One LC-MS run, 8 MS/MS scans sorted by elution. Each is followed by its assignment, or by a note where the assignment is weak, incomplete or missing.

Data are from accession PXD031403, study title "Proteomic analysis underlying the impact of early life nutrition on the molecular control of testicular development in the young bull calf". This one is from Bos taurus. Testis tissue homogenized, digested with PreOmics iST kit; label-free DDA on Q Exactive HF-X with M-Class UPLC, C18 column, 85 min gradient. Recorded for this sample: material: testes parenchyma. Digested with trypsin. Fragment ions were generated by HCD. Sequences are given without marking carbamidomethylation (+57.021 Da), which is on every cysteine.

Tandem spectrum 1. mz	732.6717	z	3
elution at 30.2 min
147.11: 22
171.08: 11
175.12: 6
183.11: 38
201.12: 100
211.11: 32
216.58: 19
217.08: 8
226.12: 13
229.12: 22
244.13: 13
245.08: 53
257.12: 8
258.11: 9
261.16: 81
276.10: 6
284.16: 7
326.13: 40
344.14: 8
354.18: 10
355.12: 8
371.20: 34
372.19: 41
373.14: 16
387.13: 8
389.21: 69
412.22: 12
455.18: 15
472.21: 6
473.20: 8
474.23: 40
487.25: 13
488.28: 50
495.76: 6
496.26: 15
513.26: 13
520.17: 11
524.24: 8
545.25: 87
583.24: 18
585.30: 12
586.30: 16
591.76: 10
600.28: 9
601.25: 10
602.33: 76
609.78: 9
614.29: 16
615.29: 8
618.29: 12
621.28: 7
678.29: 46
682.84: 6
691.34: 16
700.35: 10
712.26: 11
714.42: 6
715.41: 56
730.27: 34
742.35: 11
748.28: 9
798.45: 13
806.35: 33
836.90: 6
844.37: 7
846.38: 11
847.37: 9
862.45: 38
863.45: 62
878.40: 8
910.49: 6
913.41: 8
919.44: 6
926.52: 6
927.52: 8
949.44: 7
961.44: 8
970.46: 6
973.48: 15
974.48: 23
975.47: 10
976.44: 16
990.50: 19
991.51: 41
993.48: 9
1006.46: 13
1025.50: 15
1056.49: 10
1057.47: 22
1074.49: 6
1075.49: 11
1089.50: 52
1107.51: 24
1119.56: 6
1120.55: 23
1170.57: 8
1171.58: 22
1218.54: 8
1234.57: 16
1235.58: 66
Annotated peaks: 545.25 y(10)++, 1089.50 y(10), 678.29 y(6), 474.23 y(4), 806.35 y(7), 1107.51 b(14), 614.29 y(6)-CH4SO, 976.44 y(9), 1025.50 y(10)-CH4SO, 513.26 y(10)-CH4SO++, 1006.46 b(13), 742.35 y(7)-CH4SO, 354.18 b(5), 913.41 y(19)-NH3++, 524.24 b(7), 961.44 y(20)-H2O++, 878.40 b(11), 615.29 y(12)-H2O++, 257.12 b(4), 949.44 b(12), 175.12 y(1), 836.90 y(17)++, 970.46 y(20)++, 919.44 y(8)
Rank 1: GAAGPP[+15.9949]GPP[+15.9949]GSAGTP[+15.9949]GLQGM[+15.9949]P[+15.9949]GER, probability 65%

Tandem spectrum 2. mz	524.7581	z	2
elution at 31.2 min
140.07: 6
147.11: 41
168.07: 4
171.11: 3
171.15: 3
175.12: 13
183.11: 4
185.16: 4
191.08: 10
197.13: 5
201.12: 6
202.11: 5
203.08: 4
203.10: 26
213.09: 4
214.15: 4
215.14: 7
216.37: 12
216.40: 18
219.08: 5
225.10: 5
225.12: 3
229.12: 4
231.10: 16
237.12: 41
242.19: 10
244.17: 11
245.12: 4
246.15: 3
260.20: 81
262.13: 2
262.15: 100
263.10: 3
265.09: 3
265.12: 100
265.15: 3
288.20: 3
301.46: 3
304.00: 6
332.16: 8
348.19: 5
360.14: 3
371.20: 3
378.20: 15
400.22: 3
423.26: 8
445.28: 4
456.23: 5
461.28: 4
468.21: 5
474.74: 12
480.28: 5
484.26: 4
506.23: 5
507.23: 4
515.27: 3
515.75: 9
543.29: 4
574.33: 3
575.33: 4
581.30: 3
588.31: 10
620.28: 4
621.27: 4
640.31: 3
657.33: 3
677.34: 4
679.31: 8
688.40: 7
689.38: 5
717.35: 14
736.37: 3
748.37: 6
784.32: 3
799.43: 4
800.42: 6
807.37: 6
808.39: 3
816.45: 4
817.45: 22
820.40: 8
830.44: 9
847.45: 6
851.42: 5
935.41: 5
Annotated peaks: 147.11 y(1), 515.75 parent-H2O++, 820.40 y(7), 201.12 a(2), 935.41 y(8), 506.23 b(4), 468.21 y(8)++, 229.12 b(2), 543.29 y(5), 371.20 y(3), 657.33 y(6), 640.31 y(6)-NH3
Rank 1: LDYNTAHSK, probability 60%

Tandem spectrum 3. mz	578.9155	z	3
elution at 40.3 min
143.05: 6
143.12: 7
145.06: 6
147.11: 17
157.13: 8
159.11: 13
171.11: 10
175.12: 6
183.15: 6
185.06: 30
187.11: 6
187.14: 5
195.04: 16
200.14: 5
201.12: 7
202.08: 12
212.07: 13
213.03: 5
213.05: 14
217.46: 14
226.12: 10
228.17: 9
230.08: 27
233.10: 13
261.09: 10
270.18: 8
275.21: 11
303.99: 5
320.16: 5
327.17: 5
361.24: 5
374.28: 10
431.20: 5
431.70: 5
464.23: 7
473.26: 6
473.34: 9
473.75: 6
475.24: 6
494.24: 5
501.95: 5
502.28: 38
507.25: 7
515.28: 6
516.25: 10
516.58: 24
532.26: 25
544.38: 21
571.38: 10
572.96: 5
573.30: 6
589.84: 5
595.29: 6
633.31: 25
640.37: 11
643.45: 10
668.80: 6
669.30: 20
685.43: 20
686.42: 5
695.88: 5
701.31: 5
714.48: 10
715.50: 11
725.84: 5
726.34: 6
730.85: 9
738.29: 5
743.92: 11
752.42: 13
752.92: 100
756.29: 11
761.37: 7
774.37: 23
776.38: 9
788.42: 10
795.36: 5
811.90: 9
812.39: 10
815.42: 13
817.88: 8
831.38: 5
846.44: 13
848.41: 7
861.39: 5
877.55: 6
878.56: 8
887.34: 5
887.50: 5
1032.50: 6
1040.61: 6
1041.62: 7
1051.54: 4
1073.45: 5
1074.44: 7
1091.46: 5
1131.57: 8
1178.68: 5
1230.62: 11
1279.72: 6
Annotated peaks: 633.31 y(5), 532.26 y(4), 756.29 b(6), 848.41 y(7), 201.12 a(2), 761.37 y(6), 175.12 y(1), 475.24 y(3), 887.34 b(7), 831.38 y(7)-NH3, 738.29 b(6)-H2O
Rank 1: N[+0.9840]IHETCMSQTGWNR, probability 65%

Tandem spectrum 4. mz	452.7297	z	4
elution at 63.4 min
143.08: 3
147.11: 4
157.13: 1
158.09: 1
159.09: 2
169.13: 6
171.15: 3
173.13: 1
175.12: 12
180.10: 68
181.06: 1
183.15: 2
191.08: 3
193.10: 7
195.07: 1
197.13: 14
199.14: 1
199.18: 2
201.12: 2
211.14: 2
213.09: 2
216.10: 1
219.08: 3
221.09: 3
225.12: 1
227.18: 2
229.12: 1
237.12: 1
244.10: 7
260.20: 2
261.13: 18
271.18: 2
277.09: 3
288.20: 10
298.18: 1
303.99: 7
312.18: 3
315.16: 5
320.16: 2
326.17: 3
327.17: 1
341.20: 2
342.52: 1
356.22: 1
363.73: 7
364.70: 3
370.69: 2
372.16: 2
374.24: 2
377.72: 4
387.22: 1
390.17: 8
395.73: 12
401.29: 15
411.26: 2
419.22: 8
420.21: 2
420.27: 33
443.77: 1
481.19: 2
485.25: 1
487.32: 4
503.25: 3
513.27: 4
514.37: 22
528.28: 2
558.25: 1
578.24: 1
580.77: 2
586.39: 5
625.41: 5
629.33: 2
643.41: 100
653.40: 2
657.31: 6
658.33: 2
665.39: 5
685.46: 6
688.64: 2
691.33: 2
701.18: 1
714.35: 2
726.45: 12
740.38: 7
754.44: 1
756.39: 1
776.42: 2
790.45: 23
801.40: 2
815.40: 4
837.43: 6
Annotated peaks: 419.22 y(7)++, 740.38 y(6), 657.31 b(5), 837.43 y(7), 147.11 y(1), 370.69 y(6)++, 372.16 b(3), 320.16 b(5)-H2O++, 260.20 y(2), 159.09 imm. W, 558.25 b(4), 756.39 b(6)
Rank 1: YAHWVVSQPPDMHLK, probability 85%
Calculated monoisotopic mass: 1806.8876 Da; Share of listed intensity explained: 8%; Organism: Bos taurus; Residues whose order the peaks leave open: Y1-H3, S7-Q8, P10-H13

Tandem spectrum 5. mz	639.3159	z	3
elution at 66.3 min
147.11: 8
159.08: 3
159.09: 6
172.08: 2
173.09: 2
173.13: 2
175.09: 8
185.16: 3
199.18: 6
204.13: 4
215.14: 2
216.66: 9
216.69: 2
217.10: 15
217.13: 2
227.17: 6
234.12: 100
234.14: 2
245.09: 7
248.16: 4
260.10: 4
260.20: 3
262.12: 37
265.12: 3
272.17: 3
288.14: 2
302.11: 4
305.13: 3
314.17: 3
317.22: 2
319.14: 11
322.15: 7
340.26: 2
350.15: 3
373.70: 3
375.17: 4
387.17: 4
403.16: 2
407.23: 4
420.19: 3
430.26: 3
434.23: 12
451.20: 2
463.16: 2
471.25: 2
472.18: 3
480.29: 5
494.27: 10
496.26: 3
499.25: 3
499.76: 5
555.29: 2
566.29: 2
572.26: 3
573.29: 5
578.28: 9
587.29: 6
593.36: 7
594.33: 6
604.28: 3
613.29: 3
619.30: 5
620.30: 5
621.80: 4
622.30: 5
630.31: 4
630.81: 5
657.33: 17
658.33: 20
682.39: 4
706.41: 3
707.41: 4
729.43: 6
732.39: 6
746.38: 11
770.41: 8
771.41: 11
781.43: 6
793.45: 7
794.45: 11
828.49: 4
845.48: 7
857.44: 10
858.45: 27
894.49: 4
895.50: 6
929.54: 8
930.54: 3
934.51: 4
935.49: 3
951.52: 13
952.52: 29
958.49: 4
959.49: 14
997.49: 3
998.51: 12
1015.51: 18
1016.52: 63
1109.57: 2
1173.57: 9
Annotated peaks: no ion series assigned
Rank 1: no peptide assigned

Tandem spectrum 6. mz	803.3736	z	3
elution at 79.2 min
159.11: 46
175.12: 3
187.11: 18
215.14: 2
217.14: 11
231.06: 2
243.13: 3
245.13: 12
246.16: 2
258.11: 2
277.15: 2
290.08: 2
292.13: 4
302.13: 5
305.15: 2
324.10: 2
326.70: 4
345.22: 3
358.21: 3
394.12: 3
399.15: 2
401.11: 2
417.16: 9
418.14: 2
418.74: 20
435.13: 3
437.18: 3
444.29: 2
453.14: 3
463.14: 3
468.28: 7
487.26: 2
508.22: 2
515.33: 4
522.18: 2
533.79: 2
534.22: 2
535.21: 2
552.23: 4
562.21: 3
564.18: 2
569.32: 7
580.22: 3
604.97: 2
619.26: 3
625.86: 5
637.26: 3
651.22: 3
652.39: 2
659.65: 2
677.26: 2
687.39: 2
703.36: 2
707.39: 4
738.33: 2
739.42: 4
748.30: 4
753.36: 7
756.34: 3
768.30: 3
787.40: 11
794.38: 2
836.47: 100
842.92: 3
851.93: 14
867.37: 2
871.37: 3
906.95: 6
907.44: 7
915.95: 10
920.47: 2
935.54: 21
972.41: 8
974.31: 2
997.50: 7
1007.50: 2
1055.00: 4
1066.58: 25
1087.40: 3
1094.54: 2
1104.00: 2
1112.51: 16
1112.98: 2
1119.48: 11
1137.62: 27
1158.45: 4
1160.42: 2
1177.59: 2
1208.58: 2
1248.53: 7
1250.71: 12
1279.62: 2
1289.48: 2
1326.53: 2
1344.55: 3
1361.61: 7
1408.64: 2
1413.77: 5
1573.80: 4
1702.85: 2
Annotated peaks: 836.47 y(8), 159.11 a(2), 935.54 y(9), 418.74 y(8)++, 187.11 b(2), 468.28 y(9)++, 302.13 b(3), 515.33 y(5), 326.70 y(6)++, 292.13 int(YQ), 739.42 y(7), 175.12 y(1), 345.22 y(3), 437.18 int(CYL), 562.21 b(5), 453.14 int(ECY), 435.13 int(ECY-H2O), 444.29 y(4), 652.39 y(6), 324.10 int(CY), 534.22 a(5), 399.15 b(4), 258.11 int(QE), 246.16 y(2), 508.22 int(CYLA), 277.15 int(YL), 418.14 int(QEC), 1326.53 b(11), 290.08 int(EC)
Rank 1: SVDN[-17.0265]YQECYLAM[+15.9949]VPSHAVVAR, probability 65% or SVDNYQ[-17.0265]ECYLAM[+15.9949]VPSHAVVAR, probability 5%
The site of the modification is ambiguous.

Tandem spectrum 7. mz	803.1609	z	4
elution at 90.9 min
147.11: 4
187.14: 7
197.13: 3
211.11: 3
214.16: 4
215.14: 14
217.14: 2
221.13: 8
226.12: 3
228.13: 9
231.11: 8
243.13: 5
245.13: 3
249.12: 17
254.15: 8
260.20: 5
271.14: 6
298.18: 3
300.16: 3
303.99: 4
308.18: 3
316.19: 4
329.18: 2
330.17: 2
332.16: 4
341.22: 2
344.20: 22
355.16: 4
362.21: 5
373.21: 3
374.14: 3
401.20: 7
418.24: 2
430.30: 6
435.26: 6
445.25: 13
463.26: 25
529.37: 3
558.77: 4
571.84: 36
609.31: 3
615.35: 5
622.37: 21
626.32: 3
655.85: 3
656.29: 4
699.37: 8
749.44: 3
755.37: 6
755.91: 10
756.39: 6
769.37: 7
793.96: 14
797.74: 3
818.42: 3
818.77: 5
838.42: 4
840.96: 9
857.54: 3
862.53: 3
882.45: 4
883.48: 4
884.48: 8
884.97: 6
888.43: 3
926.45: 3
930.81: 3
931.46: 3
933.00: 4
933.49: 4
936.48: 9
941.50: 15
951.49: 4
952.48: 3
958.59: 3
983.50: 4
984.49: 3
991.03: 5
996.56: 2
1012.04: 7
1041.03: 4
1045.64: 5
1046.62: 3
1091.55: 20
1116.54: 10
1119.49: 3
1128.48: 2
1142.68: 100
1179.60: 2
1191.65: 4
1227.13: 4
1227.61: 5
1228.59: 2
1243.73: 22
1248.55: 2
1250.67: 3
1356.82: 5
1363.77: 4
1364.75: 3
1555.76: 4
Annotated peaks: 941.50 y(17)++, 755.91 y(13)++, 936.48 y(26)+++, 840.96 y(15)++, 254.15 b(3)-H2O, 699.37 y(12)++, 884.48 y(16)++, 401.20 b(4), 755.37 b(8), 991.03 y(18)++, 615.35 y(4), 362.21 y(9)+++, 933.00 y(17)-NH3++, 1227.13 y(22)++, 818.42 y(22)+++, 626.32 b(7), 308.18 y(4)++, 373.21 a(4), 655.85 y(11)++, 1128.48 b(11)
Rank 1: ASLEPGAEPEM[+15.9949]VVNSGLISPEGLAIDHFRR at M+2, probability 70% or ASLEPGAEP[+15.9949]EMVVNSGLISPEGLAIDHFRR at M+2, probability 20%
The site of the modification is ambiguous.
Organism: Bos taurus

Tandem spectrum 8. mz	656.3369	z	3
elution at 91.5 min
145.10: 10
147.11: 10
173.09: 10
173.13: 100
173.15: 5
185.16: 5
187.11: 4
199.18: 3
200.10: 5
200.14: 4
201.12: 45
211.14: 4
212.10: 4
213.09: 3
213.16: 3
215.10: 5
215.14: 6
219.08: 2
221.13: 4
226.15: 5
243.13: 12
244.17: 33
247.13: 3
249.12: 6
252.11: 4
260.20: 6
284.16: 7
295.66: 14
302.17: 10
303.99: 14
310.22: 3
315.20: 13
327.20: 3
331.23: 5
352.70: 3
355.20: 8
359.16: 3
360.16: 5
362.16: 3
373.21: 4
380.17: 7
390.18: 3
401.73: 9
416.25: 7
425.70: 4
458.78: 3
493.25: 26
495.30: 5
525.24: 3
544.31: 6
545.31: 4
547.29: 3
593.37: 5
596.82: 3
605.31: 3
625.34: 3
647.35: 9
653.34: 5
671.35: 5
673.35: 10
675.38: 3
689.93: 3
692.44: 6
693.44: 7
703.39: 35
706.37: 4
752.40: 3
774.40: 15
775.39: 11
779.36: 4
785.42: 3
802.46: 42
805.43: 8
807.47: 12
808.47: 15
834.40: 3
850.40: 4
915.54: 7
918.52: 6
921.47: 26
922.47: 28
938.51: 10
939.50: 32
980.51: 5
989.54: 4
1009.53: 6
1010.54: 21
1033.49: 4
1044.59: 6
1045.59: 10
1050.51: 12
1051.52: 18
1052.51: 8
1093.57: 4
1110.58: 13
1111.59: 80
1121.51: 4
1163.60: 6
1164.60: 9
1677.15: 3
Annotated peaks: 147.11 y(1), 805.43 y(7), 918.52 y(8), 706.37 y(6), 779.36 b(7), 850.40 b(8), 425.70 b(8)++, 989.54 y(9), 605.31 y(5), 525.24 b(10)++, 390.18 b(7)++
Rank 1: CHAPLAQ[+0.9840]AQALVTSELEK, probability 45%